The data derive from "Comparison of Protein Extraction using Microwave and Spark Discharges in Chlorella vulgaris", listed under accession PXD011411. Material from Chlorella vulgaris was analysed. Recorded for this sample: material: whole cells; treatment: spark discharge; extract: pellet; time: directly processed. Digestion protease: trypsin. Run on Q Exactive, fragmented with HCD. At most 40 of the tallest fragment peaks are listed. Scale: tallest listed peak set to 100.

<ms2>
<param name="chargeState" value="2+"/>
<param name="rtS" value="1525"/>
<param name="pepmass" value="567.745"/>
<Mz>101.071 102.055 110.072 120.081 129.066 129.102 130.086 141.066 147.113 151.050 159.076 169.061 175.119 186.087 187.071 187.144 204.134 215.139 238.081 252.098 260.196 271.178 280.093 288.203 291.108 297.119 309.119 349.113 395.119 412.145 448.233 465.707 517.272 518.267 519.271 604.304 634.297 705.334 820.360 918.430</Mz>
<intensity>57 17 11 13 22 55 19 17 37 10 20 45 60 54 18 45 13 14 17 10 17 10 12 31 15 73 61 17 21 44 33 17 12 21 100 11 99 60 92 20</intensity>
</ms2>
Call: EGQDADAC[Carbamidomethyl]LR - near certain, 99%
Modified residues: carbamidomethylation on C8
Elemental formula: C43H71N15O19S
Calculated monoisotopic mass: 1133.4771 Da
Taxon: Chlorella vulgaris
Neutral mass: 1133.475 Da
Stretches of unproven order: E1-G2
Peaks accounted for: 101.071 [immonium Q], 102.055 [a1], 159.076 [a2], 169.061 [b2-H2O], 175.119 [y1], 186.087 [int GQ], 187.071 [b2], 271.178 [y2-NH3], 288.203 [y2], 297.119 [b3-H2O], 412.145 [b4-H2O], 448.233 [y3], 465.707 [y8-H2O^2], 519.271 [y4], 634.297 [y5], 705.334 [y6], 820.360 [y7]